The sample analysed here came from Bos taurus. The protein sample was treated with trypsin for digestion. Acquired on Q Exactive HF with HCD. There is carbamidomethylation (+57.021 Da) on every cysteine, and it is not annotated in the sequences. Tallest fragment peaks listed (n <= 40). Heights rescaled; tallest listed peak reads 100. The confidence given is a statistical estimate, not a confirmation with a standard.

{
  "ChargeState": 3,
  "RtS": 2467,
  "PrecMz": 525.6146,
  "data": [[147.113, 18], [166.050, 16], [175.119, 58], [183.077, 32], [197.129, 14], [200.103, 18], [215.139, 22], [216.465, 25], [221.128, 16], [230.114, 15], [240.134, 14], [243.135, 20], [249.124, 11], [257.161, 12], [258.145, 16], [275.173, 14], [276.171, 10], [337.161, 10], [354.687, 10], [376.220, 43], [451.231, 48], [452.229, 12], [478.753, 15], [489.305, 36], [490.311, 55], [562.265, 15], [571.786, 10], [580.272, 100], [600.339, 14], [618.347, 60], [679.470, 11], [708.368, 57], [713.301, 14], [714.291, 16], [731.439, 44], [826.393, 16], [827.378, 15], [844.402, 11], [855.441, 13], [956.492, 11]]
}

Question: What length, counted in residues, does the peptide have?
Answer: Residue count: 13.

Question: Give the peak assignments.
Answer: y1 +K = 147.113, y2 +Q = 275.173, y3 +T = 376.220, y4 +I = 489.305, y5 +E = 618.347, y6 +L = 731.439, b2 +QK = 257.161, b7 = 844.402, y2-17 = 258.145, y5-18 = 600.339, b2-17 = 240.134, b6-17 = 714.291, b7-18 = 826.393, b7-17 = 827.378

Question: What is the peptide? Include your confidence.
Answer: QKTEDELLEITQK - 0.99